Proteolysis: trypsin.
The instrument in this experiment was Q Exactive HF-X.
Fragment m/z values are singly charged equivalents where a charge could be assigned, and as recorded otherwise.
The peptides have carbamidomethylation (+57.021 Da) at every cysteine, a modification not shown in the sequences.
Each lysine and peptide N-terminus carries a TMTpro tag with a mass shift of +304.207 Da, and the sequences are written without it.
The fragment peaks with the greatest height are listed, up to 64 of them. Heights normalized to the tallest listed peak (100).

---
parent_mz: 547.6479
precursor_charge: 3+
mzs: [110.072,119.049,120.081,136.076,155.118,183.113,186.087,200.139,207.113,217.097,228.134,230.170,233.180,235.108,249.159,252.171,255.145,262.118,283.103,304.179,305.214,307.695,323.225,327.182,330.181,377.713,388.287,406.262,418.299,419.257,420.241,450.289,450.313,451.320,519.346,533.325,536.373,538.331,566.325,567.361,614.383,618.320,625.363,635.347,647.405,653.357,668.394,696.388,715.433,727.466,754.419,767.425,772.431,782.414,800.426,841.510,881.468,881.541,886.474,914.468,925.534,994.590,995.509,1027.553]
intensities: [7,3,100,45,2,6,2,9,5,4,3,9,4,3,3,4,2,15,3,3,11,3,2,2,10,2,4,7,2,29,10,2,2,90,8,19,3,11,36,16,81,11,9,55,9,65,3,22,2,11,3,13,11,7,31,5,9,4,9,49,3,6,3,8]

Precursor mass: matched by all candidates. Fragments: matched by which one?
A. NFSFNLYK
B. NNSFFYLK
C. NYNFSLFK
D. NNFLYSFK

A (NFSFNLYK).

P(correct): 0.99
Fragment matches: {"imm. F": 120.081, "imm. Y": 136.076, "int. NL-CO": 200.139, "int. FS-CO": 207.113, "int. FS-H2O": 217.097, "int. NL": 228.134, "int. FS": 235.108, "int. FN": 262.118, "whole tag": 305.214, "y2^2+": 307.695, "b1": 419.257, "y1": 451.320, "a2": 538.331, "b2": 566.325, "y2": 614.383, "a3": 625.363, "b3-H2O": 635.347, "b3": 653.357, "y3": 727.466, "a4": 772.431, "b4-H2O": 782.414, "b4": 800.426, "y4": 841.510, "a5": 886.474, "b5": 914.468, "b6": 1027.553}